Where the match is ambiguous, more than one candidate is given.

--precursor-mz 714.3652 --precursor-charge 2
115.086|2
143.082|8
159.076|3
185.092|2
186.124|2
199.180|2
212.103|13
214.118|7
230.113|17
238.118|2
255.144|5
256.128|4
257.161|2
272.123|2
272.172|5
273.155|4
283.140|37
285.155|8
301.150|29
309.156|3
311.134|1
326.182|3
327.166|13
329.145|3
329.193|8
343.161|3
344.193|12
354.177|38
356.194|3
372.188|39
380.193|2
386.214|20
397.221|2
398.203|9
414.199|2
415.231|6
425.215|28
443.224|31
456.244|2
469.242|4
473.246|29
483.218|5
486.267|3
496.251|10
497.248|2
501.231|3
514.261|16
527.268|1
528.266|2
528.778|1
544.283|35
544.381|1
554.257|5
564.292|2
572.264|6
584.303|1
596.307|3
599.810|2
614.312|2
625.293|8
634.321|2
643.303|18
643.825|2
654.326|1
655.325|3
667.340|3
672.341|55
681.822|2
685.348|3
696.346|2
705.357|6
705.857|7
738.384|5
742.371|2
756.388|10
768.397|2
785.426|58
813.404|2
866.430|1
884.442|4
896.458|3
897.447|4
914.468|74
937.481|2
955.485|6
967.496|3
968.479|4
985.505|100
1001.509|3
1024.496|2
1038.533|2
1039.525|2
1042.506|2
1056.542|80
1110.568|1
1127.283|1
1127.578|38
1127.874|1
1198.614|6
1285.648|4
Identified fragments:
272.172: y2
329.193: y3
386.214: y4
473.246: y5
544.283: y6
672.341: y7
785.426: y8
914.468: y9
985.505: y10
1056.542: y11
528.778: y11^2+
1127.578: y12
564.292: y12^2+
1198.614: y13
599.810: y13^2+
1285.648: y14
143.082: b2
230.113: b3
301.150: b4
372.188: b5
443.224: b6
514.261: b7
643.303: b8
756.388: b9
884.442: b10
955.485: b11
1042.506: b12
255.144: y2-NH3
654.326: y7-H2O
768.397: y8-NH3
896.458: y9-H2O
897.447: y9-NH3
967.496: y10-H2O
968.479: y10-NH3
1038.533: y11-H2O
1039.525: y11-NH3
634.321: y14-H2O^2+
212.103: b3-H2O
283.140: b4-H2O
354.177: b5-H2O
425.215: b6-H2O
496.251: b7-H2O
625.293: b8-H2O
738.384: b9-H2O
866.430: b10-H2O
937.481: b11-H2O
1024.496: b12-H2O
115.086: a2
273.155: a4
344.193: a5
415.231: a6
486.267: a7
705.357: prec-H2O^2+
705.857: prec-NH3^2+
159.076: internal-AS
214.118: internal-AAA
272.123: internal-AAE
285.155: internal-AAAA
343.161: internal-AAAE
Candidate: AASAAAAELQASGGPR (99%)
Formula: C58H98N20O22; Intensity explained: 89%; Observed mass: 1426.716 Da; Residues whose order the peaks leave open: P15-R16

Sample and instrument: Sample details: run type: standard. The peptide ions were fragmented by HCD. The peptides are synthetic standards.